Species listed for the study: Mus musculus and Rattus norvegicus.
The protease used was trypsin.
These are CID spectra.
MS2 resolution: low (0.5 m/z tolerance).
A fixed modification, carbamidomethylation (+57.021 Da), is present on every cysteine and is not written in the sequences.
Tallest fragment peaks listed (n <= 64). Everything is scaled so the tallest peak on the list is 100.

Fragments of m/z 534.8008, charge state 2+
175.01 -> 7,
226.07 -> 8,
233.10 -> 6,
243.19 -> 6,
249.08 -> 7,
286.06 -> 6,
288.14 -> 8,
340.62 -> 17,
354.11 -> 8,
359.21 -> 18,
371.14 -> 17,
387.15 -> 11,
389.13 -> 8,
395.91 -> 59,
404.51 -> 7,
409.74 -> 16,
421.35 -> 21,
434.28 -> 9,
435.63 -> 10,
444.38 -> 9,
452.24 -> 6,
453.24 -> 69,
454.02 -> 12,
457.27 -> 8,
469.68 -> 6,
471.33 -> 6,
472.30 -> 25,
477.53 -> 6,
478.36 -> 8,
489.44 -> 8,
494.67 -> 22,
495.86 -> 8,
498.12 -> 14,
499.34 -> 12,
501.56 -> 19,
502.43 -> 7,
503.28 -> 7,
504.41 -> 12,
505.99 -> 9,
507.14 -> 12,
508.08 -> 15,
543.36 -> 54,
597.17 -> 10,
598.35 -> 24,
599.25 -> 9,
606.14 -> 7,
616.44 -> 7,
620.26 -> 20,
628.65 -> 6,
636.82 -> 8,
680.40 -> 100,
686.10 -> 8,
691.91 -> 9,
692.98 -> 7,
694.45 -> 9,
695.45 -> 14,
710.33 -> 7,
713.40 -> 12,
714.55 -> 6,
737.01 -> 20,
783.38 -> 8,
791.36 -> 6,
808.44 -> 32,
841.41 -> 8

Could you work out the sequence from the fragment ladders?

Precursor at m/z 534.8008 and 2+, hence neutral mass 1067.587 Da.

y ions, from the C-terminus, starting at water plus a proton (19.018):
y1 175.01: +155.99 = R
y2 288.14: +113.13 = L/I
y3 359.21: +71.07 = A
y4 472.30: +113.09 = L/I
y5 543.36: +71.06 = A
y6 680.40: +137.04 = H
y7 808.44: +128.04 = K/Q
From the final y ion to the full peptide (MH+): 260.15 = perhaps E + M, or F + L/I, or L/I + M(+15.99), or P + Y (order unknown)

b series | from N-terminus | start H+ (1.007):
b? 389.13: +388.12 = a gap (residues unknown)
b? 597.17: +208.04 = perhaps A + H (order unknown)
b? 710.33: +113.16 = L/I
Spacing between the final b ion and MH+ minus water: 340.25 = a gap (residues unknown)

The steps fix [260.15](K/Q)HALALR, where a mass stands for residues that they leave open. Any L could be I.

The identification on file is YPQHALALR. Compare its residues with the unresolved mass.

- YP: calculated 260.116, observed 260.15
Whole peptide: calculated 1067.588 Da, measured 1067.587.

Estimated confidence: secure
Ions assigned: 175.01 -> y(1), 233.10 -> a(2), 243.19 -> b(2)-H2O, 288.14 -> y(2), 359.21 -> y(3), 371.14 -> b(3)-H2O, 389.13 -> b(3), 453.24 -> y(8)²⁺, 472.30 -> y(4), 543.36 -> y(5), 597.17 -> b(5), 680.40 -> y(6), 710.33 -> b(6), 791.36 -> y(7)-NH3, 808.44 -> y(7)